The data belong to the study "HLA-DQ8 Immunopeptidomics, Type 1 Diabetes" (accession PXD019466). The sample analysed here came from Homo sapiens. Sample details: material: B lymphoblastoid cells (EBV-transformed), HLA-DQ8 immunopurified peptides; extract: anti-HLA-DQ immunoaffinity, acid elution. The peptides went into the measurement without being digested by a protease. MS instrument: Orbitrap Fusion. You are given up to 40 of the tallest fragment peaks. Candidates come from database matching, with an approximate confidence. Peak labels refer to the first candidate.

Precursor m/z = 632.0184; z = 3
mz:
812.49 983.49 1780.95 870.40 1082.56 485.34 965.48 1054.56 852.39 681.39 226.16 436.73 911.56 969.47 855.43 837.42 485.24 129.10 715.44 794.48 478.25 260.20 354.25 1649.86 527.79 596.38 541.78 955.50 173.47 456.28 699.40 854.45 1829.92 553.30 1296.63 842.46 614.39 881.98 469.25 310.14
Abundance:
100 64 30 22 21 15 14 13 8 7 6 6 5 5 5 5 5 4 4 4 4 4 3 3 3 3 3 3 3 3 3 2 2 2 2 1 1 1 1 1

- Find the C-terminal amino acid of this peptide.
  L/I, that is, leucine or isoleucine.

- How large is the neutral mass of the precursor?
  1893.033 Da, found by subtracting 1.00728 from the m/z and multiplying the difference by 3.

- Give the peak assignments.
  y2 +KL 260.20
y4 +PK 485.34
y5 +E 614.39
y6 +T 715.44
y7 +P 812.49
y8 +V 911.56
y8²⁺ 456.28
y16²⁺ 842.46
y17 +P 1780.95
b9 855.43
b10 +Q 983.49
b11 +V 1082.56
b11²⁺ 541.78
b17²⁺ 881.98
y5-H2O 596.38
y7-H2O 794.48
b9-H2O 837.42
b10-H2O 965.48
a10 955.50
a11 1054.56
int. PK 226.16
int. PKK 354.25
int. PTEPK 553.30
int. PTEPKK 681.39

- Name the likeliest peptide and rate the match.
  1) IPERAGSGSQVPTEPKKL (prob. 99%)

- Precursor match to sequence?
  Using the theoretical m/z of 632.0179, one obtains an error of +0.7 ppm.

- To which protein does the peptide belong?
  Syndecan-4 (SDC4, P31431), residues 89 to 106.

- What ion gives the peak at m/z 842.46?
  Identity of m/z 842.46: y16²⁺ - the last 16 residues (ERAGSGSQVPTEPKKL), charge 2+.